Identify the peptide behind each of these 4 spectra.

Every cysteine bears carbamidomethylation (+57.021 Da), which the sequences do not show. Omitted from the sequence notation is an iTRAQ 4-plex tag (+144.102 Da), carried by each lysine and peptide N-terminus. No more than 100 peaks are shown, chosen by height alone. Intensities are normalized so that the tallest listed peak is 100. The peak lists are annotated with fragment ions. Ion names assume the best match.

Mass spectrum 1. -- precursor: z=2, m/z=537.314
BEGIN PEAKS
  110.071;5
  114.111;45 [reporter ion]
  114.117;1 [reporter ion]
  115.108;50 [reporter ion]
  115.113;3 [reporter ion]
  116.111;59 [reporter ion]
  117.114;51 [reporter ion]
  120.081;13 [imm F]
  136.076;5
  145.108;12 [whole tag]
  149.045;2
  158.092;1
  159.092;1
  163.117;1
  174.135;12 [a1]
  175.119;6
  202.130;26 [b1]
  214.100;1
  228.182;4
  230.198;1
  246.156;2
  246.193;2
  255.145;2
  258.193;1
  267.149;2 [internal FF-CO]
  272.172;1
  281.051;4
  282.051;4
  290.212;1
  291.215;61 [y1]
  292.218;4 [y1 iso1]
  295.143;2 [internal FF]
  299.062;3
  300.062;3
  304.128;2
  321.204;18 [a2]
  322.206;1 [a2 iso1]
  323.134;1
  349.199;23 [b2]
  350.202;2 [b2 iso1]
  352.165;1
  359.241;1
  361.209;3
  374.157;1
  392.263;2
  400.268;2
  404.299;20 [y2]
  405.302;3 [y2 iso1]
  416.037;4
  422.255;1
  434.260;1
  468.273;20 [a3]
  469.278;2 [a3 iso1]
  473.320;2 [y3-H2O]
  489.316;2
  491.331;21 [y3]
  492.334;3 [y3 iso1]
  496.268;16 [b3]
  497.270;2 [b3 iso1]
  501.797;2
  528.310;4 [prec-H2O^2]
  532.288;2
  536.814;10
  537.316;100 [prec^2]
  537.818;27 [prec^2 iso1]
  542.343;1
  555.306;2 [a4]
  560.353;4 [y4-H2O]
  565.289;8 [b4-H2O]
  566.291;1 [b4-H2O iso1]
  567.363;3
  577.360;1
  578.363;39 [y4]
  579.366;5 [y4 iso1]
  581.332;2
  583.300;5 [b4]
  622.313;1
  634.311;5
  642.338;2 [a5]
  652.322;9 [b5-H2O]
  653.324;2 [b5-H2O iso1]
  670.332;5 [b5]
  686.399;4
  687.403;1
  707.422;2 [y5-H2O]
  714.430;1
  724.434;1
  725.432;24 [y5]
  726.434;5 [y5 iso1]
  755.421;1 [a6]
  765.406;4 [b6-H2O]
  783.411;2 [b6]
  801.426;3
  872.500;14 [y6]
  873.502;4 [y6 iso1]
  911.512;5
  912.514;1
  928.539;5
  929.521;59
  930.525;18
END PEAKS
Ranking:
  GFFSSLK: 0.99
Observed mass: 1072.613 Da

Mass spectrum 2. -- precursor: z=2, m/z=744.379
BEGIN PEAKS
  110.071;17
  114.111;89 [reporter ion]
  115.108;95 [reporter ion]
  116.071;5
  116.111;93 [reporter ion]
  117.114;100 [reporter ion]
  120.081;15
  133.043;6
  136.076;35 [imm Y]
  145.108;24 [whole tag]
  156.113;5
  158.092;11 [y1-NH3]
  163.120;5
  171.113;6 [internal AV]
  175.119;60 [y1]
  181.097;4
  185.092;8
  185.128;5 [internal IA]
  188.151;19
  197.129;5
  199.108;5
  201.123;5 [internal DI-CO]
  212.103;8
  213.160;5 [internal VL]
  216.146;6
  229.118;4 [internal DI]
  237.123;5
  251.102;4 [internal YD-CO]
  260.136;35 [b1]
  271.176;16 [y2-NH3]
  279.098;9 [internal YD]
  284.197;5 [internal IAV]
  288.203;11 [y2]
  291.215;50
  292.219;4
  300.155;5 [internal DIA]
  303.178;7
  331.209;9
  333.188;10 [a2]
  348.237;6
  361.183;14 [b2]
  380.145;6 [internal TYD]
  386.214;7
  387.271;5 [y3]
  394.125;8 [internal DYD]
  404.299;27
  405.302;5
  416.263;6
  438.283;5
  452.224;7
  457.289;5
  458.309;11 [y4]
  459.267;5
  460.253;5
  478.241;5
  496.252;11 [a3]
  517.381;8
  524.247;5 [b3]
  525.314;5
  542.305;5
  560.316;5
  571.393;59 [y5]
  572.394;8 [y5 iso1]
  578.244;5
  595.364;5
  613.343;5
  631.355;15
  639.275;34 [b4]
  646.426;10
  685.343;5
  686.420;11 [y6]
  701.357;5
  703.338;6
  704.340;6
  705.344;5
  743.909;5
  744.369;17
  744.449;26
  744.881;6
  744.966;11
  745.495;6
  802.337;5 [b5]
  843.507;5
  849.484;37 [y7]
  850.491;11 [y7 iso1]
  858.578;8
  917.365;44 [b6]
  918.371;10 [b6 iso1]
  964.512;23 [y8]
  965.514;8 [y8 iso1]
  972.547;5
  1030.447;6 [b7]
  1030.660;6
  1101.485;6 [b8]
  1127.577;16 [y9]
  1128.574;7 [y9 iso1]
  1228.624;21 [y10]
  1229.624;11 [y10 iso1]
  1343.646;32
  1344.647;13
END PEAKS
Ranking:
  DTYDYDIAVLR: 0.99
Observed mass: 1486.743 Da

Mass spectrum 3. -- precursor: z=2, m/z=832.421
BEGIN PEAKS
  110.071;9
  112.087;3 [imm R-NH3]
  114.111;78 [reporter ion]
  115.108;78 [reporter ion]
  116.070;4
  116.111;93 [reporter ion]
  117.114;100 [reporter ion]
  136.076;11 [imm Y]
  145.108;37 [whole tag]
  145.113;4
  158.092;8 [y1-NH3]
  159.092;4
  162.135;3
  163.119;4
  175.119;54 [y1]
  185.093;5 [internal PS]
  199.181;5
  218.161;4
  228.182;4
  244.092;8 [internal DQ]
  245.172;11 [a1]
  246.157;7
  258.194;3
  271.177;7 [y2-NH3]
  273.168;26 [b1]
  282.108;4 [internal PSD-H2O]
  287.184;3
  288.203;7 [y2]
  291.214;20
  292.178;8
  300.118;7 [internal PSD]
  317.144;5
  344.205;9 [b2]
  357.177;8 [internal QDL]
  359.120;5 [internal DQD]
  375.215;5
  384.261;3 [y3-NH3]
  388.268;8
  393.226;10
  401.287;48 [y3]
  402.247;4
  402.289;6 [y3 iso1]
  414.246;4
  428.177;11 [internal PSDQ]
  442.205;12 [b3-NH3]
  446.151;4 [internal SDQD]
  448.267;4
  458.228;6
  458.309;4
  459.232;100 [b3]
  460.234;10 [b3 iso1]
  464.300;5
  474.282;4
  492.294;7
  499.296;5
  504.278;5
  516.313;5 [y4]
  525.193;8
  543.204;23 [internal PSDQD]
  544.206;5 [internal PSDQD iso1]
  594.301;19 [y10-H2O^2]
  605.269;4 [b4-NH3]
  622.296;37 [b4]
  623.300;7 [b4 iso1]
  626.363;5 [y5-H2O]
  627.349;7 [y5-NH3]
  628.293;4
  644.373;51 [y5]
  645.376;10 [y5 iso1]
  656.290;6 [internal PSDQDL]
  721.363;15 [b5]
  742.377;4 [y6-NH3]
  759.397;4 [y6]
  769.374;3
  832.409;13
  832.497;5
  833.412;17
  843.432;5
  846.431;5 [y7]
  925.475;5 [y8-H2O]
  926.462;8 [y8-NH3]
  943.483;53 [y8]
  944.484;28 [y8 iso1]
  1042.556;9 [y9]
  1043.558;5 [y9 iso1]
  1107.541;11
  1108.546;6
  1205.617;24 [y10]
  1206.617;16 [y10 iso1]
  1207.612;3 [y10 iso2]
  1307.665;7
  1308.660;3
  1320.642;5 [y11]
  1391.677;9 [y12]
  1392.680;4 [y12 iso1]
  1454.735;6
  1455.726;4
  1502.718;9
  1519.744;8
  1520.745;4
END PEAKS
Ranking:
  QADYVPSDQDLLR: 0.99
Observed mass: 1662.827 Da

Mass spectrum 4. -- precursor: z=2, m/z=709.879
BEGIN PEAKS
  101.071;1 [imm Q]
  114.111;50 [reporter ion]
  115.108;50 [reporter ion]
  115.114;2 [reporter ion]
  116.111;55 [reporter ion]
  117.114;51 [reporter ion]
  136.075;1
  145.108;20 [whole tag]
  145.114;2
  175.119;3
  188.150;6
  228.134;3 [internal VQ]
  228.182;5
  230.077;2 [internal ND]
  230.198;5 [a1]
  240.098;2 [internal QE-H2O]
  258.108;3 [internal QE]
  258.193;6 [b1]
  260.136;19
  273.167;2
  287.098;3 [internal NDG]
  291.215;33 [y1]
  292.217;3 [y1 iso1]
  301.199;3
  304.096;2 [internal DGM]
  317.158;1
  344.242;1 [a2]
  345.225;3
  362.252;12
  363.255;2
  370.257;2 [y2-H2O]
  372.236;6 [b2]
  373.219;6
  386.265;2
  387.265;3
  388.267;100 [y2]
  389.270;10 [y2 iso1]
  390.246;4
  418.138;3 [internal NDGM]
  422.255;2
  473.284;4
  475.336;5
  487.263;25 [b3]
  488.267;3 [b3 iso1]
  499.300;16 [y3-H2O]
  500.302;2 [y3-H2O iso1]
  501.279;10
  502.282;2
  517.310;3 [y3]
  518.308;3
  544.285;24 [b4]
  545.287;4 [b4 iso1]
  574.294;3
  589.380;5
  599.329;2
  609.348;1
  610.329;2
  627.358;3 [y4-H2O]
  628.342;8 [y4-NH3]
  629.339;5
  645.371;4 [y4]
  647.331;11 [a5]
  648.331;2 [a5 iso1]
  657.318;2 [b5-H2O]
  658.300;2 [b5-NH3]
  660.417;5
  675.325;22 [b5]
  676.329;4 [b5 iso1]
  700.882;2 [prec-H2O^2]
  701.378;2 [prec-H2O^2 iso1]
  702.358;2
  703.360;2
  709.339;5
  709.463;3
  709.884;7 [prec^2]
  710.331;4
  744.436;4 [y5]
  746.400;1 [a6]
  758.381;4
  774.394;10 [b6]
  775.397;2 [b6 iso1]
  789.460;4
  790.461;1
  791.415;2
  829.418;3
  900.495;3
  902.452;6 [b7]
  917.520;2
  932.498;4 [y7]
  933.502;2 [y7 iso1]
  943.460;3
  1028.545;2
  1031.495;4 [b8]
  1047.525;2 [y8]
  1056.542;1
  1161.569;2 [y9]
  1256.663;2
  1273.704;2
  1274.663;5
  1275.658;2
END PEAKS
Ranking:
  LNDGMVQEPK: 0.99
Observed mass: 1417.743 Da

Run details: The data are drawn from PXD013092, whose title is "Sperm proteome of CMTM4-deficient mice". The sample was prepared from Mus musculus. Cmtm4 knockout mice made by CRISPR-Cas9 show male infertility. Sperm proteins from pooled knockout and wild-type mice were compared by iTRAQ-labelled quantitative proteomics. The sample: material: sperm; itraq mix: Cmtm4 knockout and wild type. Digestion was done with trypsin. The mass spectrometer used for acquisition was Q Exactive.